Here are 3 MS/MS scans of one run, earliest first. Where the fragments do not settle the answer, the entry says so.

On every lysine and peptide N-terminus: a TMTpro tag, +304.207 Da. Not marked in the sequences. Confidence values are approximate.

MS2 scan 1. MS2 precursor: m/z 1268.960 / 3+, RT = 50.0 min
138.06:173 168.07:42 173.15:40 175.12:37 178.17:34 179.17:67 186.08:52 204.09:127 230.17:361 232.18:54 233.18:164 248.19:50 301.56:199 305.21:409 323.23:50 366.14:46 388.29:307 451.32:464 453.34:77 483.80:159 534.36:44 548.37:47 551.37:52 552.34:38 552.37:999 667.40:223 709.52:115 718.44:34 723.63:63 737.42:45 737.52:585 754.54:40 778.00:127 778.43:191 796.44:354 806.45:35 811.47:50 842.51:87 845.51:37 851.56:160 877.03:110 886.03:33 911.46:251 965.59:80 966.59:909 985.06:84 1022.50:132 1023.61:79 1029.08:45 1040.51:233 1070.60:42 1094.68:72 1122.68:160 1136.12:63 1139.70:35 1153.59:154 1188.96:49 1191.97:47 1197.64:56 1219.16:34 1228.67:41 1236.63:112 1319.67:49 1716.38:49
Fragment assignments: 451.32 = y1 | 552.37 = y2 | 667.40 = y3 | 796.44 = y4 | 911.46 = y5 | 1040.51 = y6 | 1153.59 = y7 | 737.52 = b1 | 851.56 = b2 | 966.59 = b3 | 483.80 = b3^2+ | 1023.61 = b4 | 1122.68 = b5 | 778.00 = b6^2+ | 842.51 = b7^2+ | 534.36 = y2-H2O | 778.43 = y4-H2O | 1022.50 = y6-H2O | 1236.63 = y8-H3PO4 | 877.03 = b8-H3PO4^2+ | 985.06 = b10-H3PO4^2+ | 1136.12 = b13-H3PO4^2+ | 709.52 = a1 | 1094.68 = a5 | 718.44 = int. GVKE | 305.21 = cleaved tag
Shortlist:
* KNDGVKES[+79.9663]SESTNTT[+79.9663]IEDEDTK at M+1	50%
* KNDGVKESS[+79.9663]ESTNTT[+79.9663]IEDEDTK at M+1	25%
* KNDGVKES[+79.9663]SESTNT[+79.9663]TIEDEDTK at M+1	10%
Localization is not certain.

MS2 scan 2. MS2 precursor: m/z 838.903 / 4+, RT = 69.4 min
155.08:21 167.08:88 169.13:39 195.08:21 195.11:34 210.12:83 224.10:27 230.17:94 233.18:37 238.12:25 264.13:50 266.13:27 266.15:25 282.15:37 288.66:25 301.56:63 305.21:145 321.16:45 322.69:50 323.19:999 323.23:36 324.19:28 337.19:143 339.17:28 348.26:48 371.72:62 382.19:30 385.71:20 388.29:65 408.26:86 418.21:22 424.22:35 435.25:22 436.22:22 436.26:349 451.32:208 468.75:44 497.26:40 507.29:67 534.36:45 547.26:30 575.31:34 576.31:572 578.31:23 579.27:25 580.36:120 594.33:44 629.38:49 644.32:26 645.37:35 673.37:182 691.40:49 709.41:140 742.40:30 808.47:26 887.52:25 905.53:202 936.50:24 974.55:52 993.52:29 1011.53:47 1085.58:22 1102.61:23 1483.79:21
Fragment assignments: 451.32 = y1 | 580.36 = y2 | 709.41 = y3 | 808.47 = y4 | 905.53 = y5 | 436.26 = b1 | 507.29 = b2 | 691.40 = y3-H2O | 887.52 = y5-H2O | 974.55 = y6-H3PO4 | 1102.61 = y7-H3PO4 | 1483.79 = y10-H3PO4 | 742.40 = y10-H3PO4^2+ | 576.31 = b3-H3PO4 | 673.37 = b4-H3PO4 | 1011.53 = b8-H3PO4 | 408.26 = a1 | 155.08 = int. GP | 195.11 = int. PP | 264.13 = int. PPS-H2O | 266.13 = int. HQ | 282.15 = int. PPS | 339.17 = int. PPSG | 382.19 = int. PFH | 424.22 = int. PPSAA | 436.22 = int. PPPSG | 305.21 = cleaved tag
Shortlist:
* MAS[+79.9663]PPPSGPPSAAHTPFHQS[+79.9663]PVEEK at M+1	95%
Formula: C130[13C]14H223N33[15N]4O48P2S | Residues whose order the peaks leave open: S3-S20

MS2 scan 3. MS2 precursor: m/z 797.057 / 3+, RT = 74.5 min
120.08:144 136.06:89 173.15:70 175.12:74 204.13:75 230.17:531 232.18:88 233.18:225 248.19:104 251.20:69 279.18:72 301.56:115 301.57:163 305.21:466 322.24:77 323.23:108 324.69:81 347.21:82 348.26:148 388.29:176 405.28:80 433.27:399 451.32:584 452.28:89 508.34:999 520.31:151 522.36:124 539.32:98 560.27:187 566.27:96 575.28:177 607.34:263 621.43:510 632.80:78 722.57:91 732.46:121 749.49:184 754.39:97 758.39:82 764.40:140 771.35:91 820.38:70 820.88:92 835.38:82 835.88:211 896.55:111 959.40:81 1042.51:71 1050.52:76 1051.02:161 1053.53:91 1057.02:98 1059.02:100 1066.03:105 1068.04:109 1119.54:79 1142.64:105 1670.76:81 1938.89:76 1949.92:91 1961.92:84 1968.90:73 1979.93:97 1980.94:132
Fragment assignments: 451.32 = y1 | 508.34 = y2 | 621.43 = y3 | 749.49 = y4 | 896.55 = y5 | 764.40 = y10^2+ | 433.27 = b1 | 520.31 = b2 | 607.34 = b3 | 732.46 = y4-NH3 | 575.28 = b8-H3PO4^2+ | 771.35 = b11-H3PO4^2+ | 835.38 = b12-H3PO4^2+ | 405.28 = a1 | 120.08 = immonium F | 305.21 = cleaved tag | 835.88 = b12-H3PO4^2+ 13C
Shortlist:
* QSSSS[+79.9663]RDDNMFQIGK at M+1	55%
* QSSS[+79.9663]SRDDNMFQIGK at M+1	40%
Localization is not certain.

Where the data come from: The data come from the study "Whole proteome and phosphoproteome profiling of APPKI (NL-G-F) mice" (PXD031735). Sample: Mus musculus. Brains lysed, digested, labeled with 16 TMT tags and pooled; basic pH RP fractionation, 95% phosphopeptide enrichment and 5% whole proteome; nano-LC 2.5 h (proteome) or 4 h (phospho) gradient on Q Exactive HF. Sample details: material: brain. The proteins underwent trypsin digestion. Fragment spectra were generated by HCD and measured on Q Exactive HF.